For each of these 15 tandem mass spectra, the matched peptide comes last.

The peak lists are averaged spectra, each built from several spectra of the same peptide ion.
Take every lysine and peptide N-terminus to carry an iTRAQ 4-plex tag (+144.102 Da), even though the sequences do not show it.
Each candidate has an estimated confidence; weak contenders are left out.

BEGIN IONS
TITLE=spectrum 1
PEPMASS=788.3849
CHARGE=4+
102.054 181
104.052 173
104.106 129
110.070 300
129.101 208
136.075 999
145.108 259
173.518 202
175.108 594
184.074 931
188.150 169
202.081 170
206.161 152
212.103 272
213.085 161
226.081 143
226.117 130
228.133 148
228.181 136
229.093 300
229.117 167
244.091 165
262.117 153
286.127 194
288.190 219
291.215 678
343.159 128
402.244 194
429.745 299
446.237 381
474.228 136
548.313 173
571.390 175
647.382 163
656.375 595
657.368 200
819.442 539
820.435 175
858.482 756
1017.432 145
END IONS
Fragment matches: 102.054 (E immonium), 104.052 (M immonium), 136.075 (Y immonium), 145.108 (cleaved tag), 184.074 (NS-H2O internal), 202.081 (NS internal), 212.103 (PN internal), 229.117 (VE internal), 262.117 (FN internal), 291.215 (y1), 343.159 (NVE internal), 402.244 (y2-NH3), 429.745 (y6 2+), 446.237 (b3), 548.313 (y3), 647.382 (y4), 656.375 (b5), 657.368 (b5 iso1), 819.442 (b6), 820.435 (b6 iso1), 858.482 (y6)
Sequence: ETAPIYMNSESTLSSFNFEPNVEQK
Assignment confidence: 0.90
Alternatives: none
PTMs: only the fixed ones; Calculated monoisotopic mass: 3149.5107 Da; Matched intensity: 67%; Backbone bonds with an ion: 7 of 24; Order not shown by the fragments: E1-A3, P4-I5, M7-E19, P20-N21, E23-Q24

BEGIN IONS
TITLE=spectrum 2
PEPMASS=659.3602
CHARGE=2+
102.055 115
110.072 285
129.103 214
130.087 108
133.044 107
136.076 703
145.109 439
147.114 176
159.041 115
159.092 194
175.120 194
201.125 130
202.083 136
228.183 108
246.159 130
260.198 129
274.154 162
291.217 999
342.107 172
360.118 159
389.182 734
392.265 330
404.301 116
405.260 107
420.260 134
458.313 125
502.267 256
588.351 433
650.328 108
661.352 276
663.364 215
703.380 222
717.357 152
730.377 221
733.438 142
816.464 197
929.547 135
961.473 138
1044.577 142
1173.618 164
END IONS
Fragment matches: 102.055 (E immonium), 145.109 (cleaved tag), 175.120 (y1), 246.159 (a1), 274.154 (b1), 389.182 (b2), 502.267 (b3), 588.351 (y5), 703.380 (y6), 730.377 (b5), 816.464 (y7), 929.547 (y8), 1044.577 (y9)
Sequence: EDIIDVINSR
Assignment confidence: 0.99
Alternatives: none
PTMs: only the fixed ones; Calculated monoisotopic mass: 1316.7058 Da; Matched intensity: 37%; Backbone bonds with an ion: 6 of 9; Order not shown by the fragments: V6-S9

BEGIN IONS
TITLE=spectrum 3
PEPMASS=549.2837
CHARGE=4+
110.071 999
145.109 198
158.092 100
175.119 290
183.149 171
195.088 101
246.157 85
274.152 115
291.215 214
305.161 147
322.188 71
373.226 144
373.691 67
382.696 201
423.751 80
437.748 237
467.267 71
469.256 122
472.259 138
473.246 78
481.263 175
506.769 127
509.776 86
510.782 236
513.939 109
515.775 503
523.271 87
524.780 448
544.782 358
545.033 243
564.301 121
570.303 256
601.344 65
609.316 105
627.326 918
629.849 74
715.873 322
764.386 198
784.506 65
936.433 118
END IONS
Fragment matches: 110.071 (H immonium), 145.109 (cleaved tag), 158.092 (y1-NH3), 175.119 (y1), 195.088 (HG internal), 246.157 (a1), 274.152 (b1), 305.161 (y2-NH3), 322.188 (y2), 373.226 (b4 2+), 373.691 (y6-H2O 2+), 382.696 (y6 2+), 437.748 (b5 2+), 469.256 (y3), 472.259 (b6-H2O 2+), 473.246 (b3), 481.263 (b6 2+), 515.775 (b7-H2O 2+), 523.271 (b12 3+), 524.780 (b7 2+), 544.782 (precursor-H2O 4+), 545.033 (precursor-NH3 4+), 564.301 (b8-H2O 2+), 570.303 (y4), 601.344 (AQKE internal), 609.316 (y5-H2O), 627.326 (y5), 629.849 (b9 2+), 715.873 (b11 2+), 764.386 (y6), 936.433 (y8)
Sequence: EAQKESSPIGDHGTFFR
Assignment confidence: 0.99
Alternatives: none
PTMs: only the fixed ones; Calculated monoisotopic mass: 2193.1058 Da; Matched intensity: 86%; Backbone bonds with an ion: 13 of 16; Order not shown by the fragments: A2-Q3, P8-I9, G10-D11

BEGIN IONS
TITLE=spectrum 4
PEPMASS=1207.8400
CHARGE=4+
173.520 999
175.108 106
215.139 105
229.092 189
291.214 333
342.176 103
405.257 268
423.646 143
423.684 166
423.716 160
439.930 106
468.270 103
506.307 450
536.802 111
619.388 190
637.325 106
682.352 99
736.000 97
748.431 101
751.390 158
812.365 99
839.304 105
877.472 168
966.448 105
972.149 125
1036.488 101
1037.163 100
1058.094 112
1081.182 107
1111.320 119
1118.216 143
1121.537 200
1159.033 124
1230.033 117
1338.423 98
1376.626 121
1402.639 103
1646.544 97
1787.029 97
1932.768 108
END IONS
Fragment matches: 291.214 (y1), 342.176 (INN internal), 405.257 (y2), 506.307 (y3), 619.388 (y4), 748.431 (y5), 751.390 (b10 2+), 877.472 (y6), 1121.537 (y8)
Sequence: EINNKEIEENINKLNEES(ph)DENNNLEILDEEEITNK
Assignment confidence: 0.90
Alternatives: none
PTMs: phosphorylation on S18; Calculated monoisotopic mass: 4827.3310 Da; Matched intensity: 31%; Backbone bonds with an ion: 8 of 34; Order not shown by the fragments: E1-N10, I11-L27, D28-E29

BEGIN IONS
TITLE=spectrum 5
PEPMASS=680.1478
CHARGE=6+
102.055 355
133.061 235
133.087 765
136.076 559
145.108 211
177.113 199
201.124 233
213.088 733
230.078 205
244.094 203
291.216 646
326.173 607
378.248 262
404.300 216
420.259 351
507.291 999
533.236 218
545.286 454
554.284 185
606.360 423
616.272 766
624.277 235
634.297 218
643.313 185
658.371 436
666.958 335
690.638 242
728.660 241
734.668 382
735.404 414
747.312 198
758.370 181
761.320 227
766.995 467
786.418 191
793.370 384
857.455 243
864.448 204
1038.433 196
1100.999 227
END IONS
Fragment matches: 102.055 (E immonium), 145.108 (cleaved tag), 326.173 (PDL internal), 420.259 (y2), 507.291 (y3), 533.236 (b4), 554.284 (y8-H2O 2+), 606.360 (y4), 616.272 (b5-H3PO4), 666.958 (b14 3+), 690.638 (b15 3+), 728.660 (b16 3+), 735.404 (y5), 766.995 (b17 3+), 864.448 (y6), 1100.999 (b17-H3PO4 2+)
Sequence: ESGDT(ph)PKREEDEQEANDVPDLVENFEEVSKE
Assignment confidence: 0.90
Alternatives: none
PTMs: phosphorylation on T5; Calculated monoisotopic mass: 4074.8432 Da; Matched intensity: 45%; Backbone bonds with an ion: 10 of 30; Order not shown by the fragments: E1-D4, T5-E14, V18-F25, K30-E31

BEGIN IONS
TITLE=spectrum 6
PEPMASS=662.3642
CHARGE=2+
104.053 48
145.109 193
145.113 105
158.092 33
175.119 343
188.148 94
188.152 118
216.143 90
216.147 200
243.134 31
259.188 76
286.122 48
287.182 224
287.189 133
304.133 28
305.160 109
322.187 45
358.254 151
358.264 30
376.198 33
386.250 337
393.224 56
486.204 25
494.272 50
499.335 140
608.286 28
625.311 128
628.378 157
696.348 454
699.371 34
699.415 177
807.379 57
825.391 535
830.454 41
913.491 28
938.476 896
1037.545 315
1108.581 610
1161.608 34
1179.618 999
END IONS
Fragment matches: 104.053 (M immonium), 145.109 (cleaved tag), 158.092 (y1-NH3), 175.119 (y1), 188.152 (a1), 216.147 (b1), 243.134 (LE internal), 259.188 (a2), 286.122 (AMT-H2O internal), 287.182 (b2), 304.133 (AMT internal), 305.160 (y2-NH3), 322.187 (y2), 358.254 (a3), 376.198 (y3-NH3), 386.250 (b3), 393.224 (y3), 494.272 (y4), 499.335 (b4), 608.286 (y5-NH3), 625.311 (y5), 628.378 (b5), 696.348 (y6), 699.415 (b6), 807.379 (y7-H2O), 825.391 (y7), 830.454 (b7), 913.491 (b8-H2O), 938.476 (y8), 1037.545 (y9), 1108.581 (y10)
Sequence: AAVLEAMTAFR
Assignment confidence: 0.99
Alternatives: none
PTMs: only the fixed ones; Calculated monoisotopic mass: 1322.7138 Da; Matched intensity: 79%; Backbone bonds with an ion: 10 of 10; Order not shown by the fragments: none

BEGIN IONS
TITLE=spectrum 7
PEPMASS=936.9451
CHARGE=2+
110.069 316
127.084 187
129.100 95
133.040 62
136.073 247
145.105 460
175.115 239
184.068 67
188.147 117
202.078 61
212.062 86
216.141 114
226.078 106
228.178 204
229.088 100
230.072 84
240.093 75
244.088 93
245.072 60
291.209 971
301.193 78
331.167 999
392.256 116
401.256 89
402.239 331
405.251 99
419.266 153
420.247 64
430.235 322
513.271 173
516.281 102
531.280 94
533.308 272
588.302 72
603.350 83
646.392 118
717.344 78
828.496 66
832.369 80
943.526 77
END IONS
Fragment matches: 145.105 (cleaved tag), 188.147 (a1), 216.141 (b1), 245.072 (ED internal), 291.209 (y1), 331.167 (b2), 401.256 (y2-H2O), 402.239 (a3), 419.266 (y2), 430.235 (b3), 513.271 (b4-H2O), 516.281 (y3-NH3), 531.280 (b4), 533.308 (y3), 588.302 (b5), 646.392 (y4), 717.344 (b6), 828.496 (y6-H3PO4), 832.369 (b7), 943.526 (y7-H3PO4)
Sequence: ADVTGEDDS(ph)LLNQK
Assignment confidence: 0.99
Alternatives: none
PTMs: phosphorylation on S9; Calculated monoisotopic mass: 1871.8757 Da; Matched intensity: 66%; Backbone bonds with an ion: 11 of 13; Order not shown by the fragments: D8-L10

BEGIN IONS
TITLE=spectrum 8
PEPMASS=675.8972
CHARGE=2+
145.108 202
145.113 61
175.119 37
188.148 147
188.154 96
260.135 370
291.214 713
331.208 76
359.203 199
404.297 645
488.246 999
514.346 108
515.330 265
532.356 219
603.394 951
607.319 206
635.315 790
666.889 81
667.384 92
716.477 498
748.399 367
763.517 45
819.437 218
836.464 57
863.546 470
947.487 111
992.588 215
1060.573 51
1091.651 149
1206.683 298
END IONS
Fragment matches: 145.108 (cleaved tag), 260.135 (b1), 291.214 (y1), 331.208 (a2), 359.203 (b2), 404.297 (y2), 488.246 (b3), 514.346 (y3-H2O), 515.330 (y3-NH3), 532.356 (y3), 603.394 (y4), 607.319 (a4), 635.315 (b4), 666.889 (precursor-H2O 2+), 667.384 (precursor-NH3 2+), 716.477 (y5), 748.399 (b5), 819.437 (b6), 863.546 (y6), 947.487 (b7), 992.588 (y7), 1060.573 (b8), 1091.651 (y8)
Sequence: DVEFLAQLK
Assignment confidence: 0.99
Alternatives: none
PTMs: only the fixed ones; Calculated monoisotopic mass: 1349.7798 Da; Matched intensity: 92%; Backbone bonds with an ion: 8 of 8; Order not shown by the fragments: none

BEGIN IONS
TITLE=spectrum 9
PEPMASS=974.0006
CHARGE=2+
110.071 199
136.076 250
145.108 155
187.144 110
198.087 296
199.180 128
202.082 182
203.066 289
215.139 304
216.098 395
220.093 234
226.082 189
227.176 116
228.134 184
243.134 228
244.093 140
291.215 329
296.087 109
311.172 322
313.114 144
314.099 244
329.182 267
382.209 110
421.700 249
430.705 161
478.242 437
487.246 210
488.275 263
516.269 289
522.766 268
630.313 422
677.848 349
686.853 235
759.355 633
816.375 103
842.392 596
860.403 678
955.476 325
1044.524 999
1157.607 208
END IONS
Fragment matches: 145.108 (cleaved tag), 187.144 (TL-CO internal), 198.087 (NT-H2O internal), 199.180 (LL-CO internal), 202.082 (y2-H2O), 203.066 (y2-NH3), 215.139 (TL internal), 216.098 (NT internal), 220.093 (y2), 226.082 (NE-H2O internal), 227.176 (LL internal), 228.134 (LN internal), 243.134 (LE internal), 244.093 (NE internal), 311.172 (LNT-H2O internal), 329.182 (LNT internal), 488.275 (a3), 516.269 (b3), 630.313 (b4), 759.355 (b5), 842.392 (b6-H2O), 860.403 (b6), 955.476 (b7-H2O), 1044.524 (b8), 1157.607 (b9)
Sequence: ANWNETLALNTLLENS
Assignment confidence: 0.90
Alternatives: none
PTMs: only the fixed ones; Calculated monoisotopic mass: 1945.9867 Da; Matched intensity: 70%; Backbone bonds with an ion: 7 of 15; Order not shown by the fragments: A1-W3, L7-A8, N10-E14, N15-S16

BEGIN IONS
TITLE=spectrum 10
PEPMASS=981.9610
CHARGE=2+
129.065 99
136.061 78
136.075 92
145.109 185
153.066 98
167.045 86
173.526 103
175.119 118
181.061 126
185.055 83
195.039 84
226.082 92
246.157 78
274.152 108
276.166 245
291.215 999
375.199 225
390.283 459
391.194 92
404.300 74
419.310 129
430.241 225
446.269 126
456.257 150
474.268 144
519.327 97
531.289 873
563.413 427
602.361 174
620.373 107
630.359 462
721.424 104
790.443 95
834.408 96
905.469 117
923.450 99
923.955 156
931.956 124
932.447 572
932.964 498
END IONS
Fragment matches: 145.109 (cleaved tag), 246.157 (a1), 274.152 (b1), 291.215 (y1), 375.199 (b2), 390.283 (y2), 446.269 (a3), 456.257 (b3-H2O), 474.268 (b3), 519.327 (y3), 531.289 (b4), 602.361 (y4-H2O), 620.373 (y4), 630.359 (b5), 721.424 (y5), 790.443 (y6-H3PO4), 905.469 (y7-H3PO4), 932.964 (precursor-H3PO4 2+)
Sequence: ETVGVTNDDS(ph)TTEVK
Assignment confidence: 0.85
Alternatives: ETVGVT(ph)NDDSTTEVK - 0.10
PTMs: phosphorylation on S10; Calculated monoisotopic mass: 1961.9074 Da; Matched intensity: 60%; Backbone bonds with an ion: 10 of 14; Order not shown by the fragments: T6-S10

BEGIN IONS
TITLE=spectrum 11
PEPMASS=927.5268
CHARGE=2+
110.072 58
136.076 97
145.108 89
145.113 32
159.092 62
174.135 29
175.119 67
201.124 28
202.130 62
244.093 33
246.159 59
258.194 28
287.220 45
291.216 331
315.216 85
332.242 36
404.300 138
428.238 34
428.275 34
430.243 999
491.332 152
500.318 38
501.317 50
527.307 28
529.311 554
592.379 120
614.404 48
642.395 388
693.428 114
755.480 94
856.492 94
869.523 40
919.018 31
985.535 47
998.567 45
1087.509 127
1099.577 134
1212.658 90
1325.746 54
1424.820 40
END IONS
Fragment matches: 136.076 (Y immonium), 145.108 (cleaved tag), 174.135 (a1), 201.124 (SL internal), 202.130 (b1), 244.093 (NE internal), 287.220 (a2), 291.216 (y1), 315.216 (b2), 404.300 (y2), 430.243 (b3), 491.332 (y3), 501.317 (a4), 529.311 (b4), 592.379 (y4), 614.404 (a5), 642.395 (b5), 693.428 (y5), 755.480 (b6), 856.492 (y6), 869.523 (b7), 919.018 (precursor-NH3 2+), 985.535 (y7), 998.567 (b8), 1099.577 (y8), 1212.658 (y9), 1325.746 (y10), 1424.820 (y11)
Sequence: GLDVLINEYTTSLK
Assignment confidence: 0.99
Alternatives: none
PTMs: only the fixed ones; Calculated monoisotopic mass: 1853.0390 Da; Matched intensity: 87%; Backbone bonds with an ion: 13 of 13; Order not shown by the fragments: none

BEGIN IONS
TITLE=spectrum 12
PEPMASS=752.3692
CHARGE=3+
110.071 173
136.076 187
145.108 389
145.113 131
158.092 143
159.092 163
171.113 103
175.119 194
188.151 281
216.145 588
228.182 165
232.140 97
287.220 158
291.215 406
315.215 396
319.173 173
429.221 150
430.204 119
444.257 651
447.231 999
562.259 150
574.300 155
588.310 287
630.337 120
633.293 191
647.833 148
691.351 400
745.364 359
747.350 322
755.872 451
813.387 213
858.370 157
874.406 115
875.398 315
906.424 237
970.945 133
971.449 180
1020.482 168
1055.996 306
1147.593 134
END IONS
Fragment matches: 145.108 (cleaved tag), 158.092 (y1-NH3), 159.092 (W immonium), 175.119 (y1), 188.151 (a1), 216.145 (b1), 232.140 (y2), 287.220 (a2), 315.215 (b2), 319.173 (y3), 429.221 (y4-H2O), 430.204 (y4-NH3), 444.257 (b3), 447.231 (y4), 562.259 (y5), 574.300 (y9 2+), 630.337 (b4), 633.293 (y6), 647.833 (y10 2+), 691.351 (y11 2+), 745.364 (b5), 755.872 (y12 2+), 813.387 (y13 2+), 858.370 (y8-NH3), 874.406 (b6), 875.398 (y8), 906.424 (y14 2+), 970.945 (y15 2+), 971.449 (y15 2+ iso1), 1020.482 (y16 2+), 1147.593 (y9)
Sequence: AVEWDESFKQNADQSGR
Assignment confidence: 0.99
Alternatives: none
PTMs: only the fixed ones; Calculated monoisotopic mass: 2254.0858 Da; Matched intensity: 80%; Backbone bonds with an ion: 15 of 16; Order not shown by the fragments: Q10-N11

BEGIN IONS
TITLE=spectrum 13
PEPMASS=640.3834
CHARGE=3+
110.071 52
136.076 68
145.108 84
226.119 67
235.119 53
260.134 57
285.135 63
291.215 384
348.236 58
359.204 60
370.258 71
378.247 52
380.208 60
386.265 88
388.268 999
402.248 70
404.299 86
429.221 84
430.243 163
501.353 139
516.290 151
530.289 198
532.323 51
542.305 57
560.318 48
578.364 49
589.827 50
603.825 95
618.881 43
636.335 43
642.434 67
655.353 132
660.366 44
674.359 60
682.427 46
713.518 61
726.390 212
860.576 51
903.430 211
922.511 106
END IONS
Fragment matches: 110.071 (H immonium), 145.108 (cleaved tag), 226.119 (PQ internal), 260.134 (b1), 285.135 (HF internal), 291.215 (y1), 359.204 (b2), 370.258 (y2-H2O), 388.268 (y2), 402.248 (a3), 430.243 (b3), 501.353 (y3), 530.289 (b9 2+), 603.825 (b10 2+), 655.353 (b5), 660.366 (b11 2+), 726.390 (b6), 860.576 (y6), 922.511 (b8)
Sequence: DVAPQAPVHFLVIPK
Assignment confidence: 0.99
Alternatives: none
PTMs: only the fixed ones; Calculated monoisotopic mass: 1918.1284 Da; Matched intensity: 67%; Backbone bonds with an ion: 12 of 14; Order not shown by the fragments: P4-Q5, P7-V8

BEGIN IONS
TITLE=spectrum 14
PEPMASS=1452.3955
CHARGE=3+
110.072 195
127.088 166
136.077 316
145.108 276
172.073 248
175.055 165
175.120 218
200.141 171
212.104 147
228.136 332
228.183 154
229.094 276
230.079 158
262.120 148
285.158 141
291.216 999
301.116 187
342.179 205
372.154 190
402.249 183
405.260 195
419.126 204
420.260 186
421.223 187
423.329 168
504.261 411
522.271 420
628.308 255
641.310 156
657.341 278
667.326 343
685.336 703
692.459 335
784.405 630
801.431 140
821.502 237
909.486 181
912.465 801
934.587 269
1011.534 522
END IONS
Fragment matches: 136.077 (Y immonium), 145.108 (cleaved tag), 172.073 (GN internal), 200.141 (VQ-CO internal), 228.136 (VQ internal), 229.094 (NN internal), 230.079 (DN internal), 262.120 (NF internal), 291.216 (y1), 402.249 (y2-H2O), 420.260 (y2), 421.223 (b2), 504.261 (b3-H2O), 522.271 (b3), 657.341 (a4), 667.326 (b4-H2O), 685.336 (b4), 692.459 (y3), 784.405 (b5), 821.502 (y4), 909.486 (y13 2+), 912.465 (b6), 934.587 (y5), 1011.534 (b7)
Sequence: FETYVQVIYDGNNFLDNFTLPSNNDEQVLEKEK
Assignment confidence: 0.90
Alternatives: none
PTMs: only the fixed ones; Calculated monoisotopic mass: 4354.1647 Da; Matched intensity: 75%; Backbone bonds with an ion: 12 of 32; Order not shown by the fragments: F1-E2, I8-L20, P21-V28

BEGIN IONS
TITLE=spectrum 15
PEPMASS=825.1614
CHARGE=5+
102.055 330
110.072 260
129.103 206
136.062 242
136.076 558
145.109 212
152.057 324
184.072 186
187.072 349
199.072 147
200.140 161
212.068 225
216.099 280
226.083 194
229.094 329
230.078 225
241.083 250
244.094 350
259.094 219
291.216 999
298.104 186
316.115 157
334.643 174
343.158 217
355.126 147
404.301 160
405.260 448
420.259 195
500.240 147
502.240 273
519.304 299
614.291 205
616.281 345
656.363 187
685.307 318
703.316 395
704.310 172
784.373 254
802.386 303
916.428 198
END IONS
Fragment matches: 102.055 (E immonium), 110.072 (H immonium), 145.109 (cleaved tag), 226.083 (GEG-H2O internal), 244.094 (GEG internal), 291.216 (y1), 298.104 (EGE-H2O internal), 316.115 (EGE internal), 405.260 (y2), 502.240 (b4), 519.304 (y3), 616.281 (b5), 656.363 (y4), 685.307 (b6-H2O), 703.316 (b6), 704.310 (b6 iso1), 784.373 (b7-H2O), 802.386 (b7), 916.428 (b8)
Sequence: GDANNSVNTQEGEGEEESFSANEENINNNNNHNNK
Assignment confidence: 0.90
Alternatives: none
PTMs: only the fixed ones; Calculated monoisotopic mass: 4120.7706 Da; Matched intensity: 54%; Backbone bonds with an ion: 9 of 34; Order not shown by the fragments: G1-N4, T9-N31

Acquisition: The sample analysed here came from Plasmodium falciparum. Fragmented using HCD.